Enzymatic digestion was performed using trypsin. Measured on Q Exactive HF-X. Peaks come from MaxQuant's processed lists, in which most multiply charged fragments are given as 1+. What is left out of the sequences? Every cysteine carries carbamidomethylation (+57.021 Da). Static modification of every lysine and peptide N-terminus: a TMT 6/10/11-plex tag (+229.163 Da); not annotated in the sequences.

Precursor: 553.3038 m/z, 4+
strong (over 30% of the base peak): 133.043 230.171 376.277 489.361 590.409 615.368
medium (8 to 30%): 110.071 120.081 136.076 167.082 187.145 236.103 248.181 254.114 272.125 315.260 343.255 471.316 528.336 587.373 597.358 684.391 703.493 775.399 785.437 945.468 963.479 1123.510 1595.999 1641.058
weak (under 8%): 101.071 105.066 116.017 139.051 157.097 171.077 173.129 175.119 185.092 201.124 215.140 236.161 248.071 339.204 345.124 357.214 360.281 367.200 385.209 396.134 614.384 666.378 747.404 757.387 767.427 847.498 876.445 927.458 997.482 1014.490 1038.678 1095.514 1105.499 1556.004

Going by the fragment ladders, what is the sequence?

Neutral mass 2209.186 Da (precursor m/z 553.3038, 4+).

The y series goes from the C-terminus, and its starting value is water plus a proton (19.018):
y1 376.277: +357.259 = K(+229.16)
y2 489.361: +113.084 = L/I
y3 590.409: +101.048 = T
y4 703.493: +113.084 = L/I
Interval from the last y ion to the full peptide (MH+): 1506.70 = a gap, not read here

The b-ion series, read from the N-terminus, with a start of 1.007 (one proton):
b1 343.255: +342.248 = L/I with the terminal +229.16
b2 471.316: +128.061 = Q
b3 528.336: +57.020 = G
b4 615.368: +87.032 = S
b5 775.399: +160.031 = C(+57.02)
b6 876.445: +101.046 = T
b7 963.479: +87.034 = S
b8 1123.510: +160.031 = C(+57.02)

Across the two ladders, b 1123.510 to the complement of y 703.493: 384.20 = a gap, not read here

Combined: LQGSCTSC[384.20]LTLK. These steps give only the mass of each gap. Any L could be I.

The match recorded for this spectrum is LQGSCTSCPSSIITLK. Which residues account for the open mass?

384.20 = PSSI (calculated 384.201)
The peptide's calculated mass is 2209.185 Da.

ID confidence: confident
Fragment assignments: [(101.071, "Imm-Q"), (133.043, "Imm-C(cam)"), (157.097, "int PS-CO"), (167.082, "int PS-H2O"), (173.129, "int SI-CO"), (185.092, "int PS"), (187.145, "int IT-CO"), (201.124, "int SI"), (215.140, "int IT"), (230.171, "whole tag"), (248.071, "int SC"), (254.114, "int PSS-H2O"), (272.125, "int PSS"), (315.260, "a1"), (343.255, "b1"), (345.124, "int SCP"), (376.277, "y1"), (385.209, "int PSSI"), (471.316, "b2"), (489.361, "y2"), (528.336, "b3"), (587.373, "a4"), (590.409, "y3"), (597.358, "b4-H2O"), (615.368, "b4"), (703.493, "y4"), (747.404, "a5"), (757.387, "b5-H2O"), (775.399, "b5"), (876.445, "b6"), (945.468, "b7-H2O"), (963.479, "b7"), (1095.514, "a8"), (1105.499, "b8-H2O"), (1123.510, "b8")]